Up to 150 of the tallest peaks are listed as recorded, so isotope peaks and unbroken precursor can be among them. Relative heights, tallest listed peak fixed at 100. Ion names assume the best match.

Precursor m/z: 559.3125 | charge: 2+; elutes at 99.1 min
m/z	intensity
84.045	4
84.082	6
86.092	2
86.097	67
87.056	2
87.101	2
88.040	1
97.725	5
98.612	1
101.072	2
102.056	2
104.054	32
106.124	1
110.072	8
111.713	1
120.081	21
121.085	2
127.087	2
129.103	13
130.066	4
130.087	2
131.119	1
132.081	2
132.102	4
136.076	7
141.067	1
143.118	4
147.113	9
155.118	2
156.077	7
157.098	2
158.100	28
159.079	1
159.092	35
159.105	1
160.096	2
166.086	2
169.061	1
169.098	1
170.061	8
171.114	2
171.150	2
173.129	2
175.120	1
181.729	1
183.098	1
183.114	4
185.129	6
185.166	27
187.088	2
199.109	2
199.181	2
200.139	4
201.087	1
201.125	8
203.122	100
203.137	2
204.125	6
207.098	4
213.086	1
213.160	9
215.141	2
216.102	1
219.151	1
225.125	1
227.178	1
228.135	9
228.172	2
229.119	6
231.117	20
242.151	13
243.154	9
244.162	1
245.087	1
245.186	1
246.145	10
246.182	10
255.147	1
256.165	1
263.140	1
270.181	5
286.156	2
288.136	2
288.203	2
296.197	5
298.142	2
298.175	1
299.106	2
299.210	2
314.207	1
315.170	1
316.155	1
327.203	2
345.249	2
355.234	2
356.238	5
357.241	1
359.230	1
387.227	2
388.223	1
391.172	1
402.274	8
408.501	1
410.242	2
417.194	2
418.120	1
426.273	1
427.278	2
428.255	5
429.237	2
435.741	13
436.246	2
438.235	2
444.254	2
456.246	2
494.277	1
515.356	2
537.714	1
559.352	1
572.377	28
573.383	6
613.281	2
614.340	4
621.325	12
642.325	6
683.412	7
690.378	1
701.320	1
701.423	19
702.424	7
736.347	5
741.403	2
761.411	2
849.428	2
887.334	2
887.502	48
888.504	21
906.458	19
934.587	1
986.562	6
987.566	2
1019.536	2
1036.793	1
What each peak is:
* 203.122 = a2
* 86.097 = imm. L/I
* 887.502 = y8
* 159.092 = imm. W
* 104.054 = imm. M
* 572.377 = y6
* 888.504 = y8 13C
* 231.117 = b2
* 701.423 = y7
* 435.741 = y8-NH3^2+
* 129.103 = y1-H2O
* 246.182 = y2
* 147.113 = y1
* 228.135 = internal-GLG
* 402.274 = y4
* 702.424 = y7 13C
* 683.412 = y7-H2O
* 204.125 = a2 13C
* 986.562 = y9
* 84.082 = imm. K-NH3
* 573.383 = y6 13C
* 270.181 = internal-LGV
* 143.118 = internal-GL-CO
* 84.045 = imm. E-H2O
* 160.096 = imm. W 13C
* 436.246 = y8-NH3^2+ 13C
* 102.056 = imm. E
* 444.254 = y8^2+
* 171.114 = internal-GL
* 327.203 = internal-GLGV
* 130.087 = y1-NH3
* 987.566 = y9 13C
* 87.101 = imm. L/I 13C
* 515.356 = y5
* 228.172 = y2-H2O
* 417.194 = b3
* 345.249 = y3
* 286.156 = internal-VW
* 157.098 = internal-GV
* 256.165 = internal-GVV
Best candidate: MVWEGLGVVK 0.99
Mods: none | Formula: C52H84N12O13S | Precursor error: +9.2 ppm | Intensity explained: 59% | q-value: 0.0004 | From protein: Nucleoside diphosphate kinase (NEMVEDRAFT_v1g169568, A7SE68) | Protein positions: 76-85 | Precursor neutral mass: 1116.610 Da | Peptide ends: one end was not made by the enzyme | Order not shown by the fragments: none

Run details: Organism(s): Nematostella vectensis. enzyme=trypsin. These are HCD spectra acquired on Q Exactive.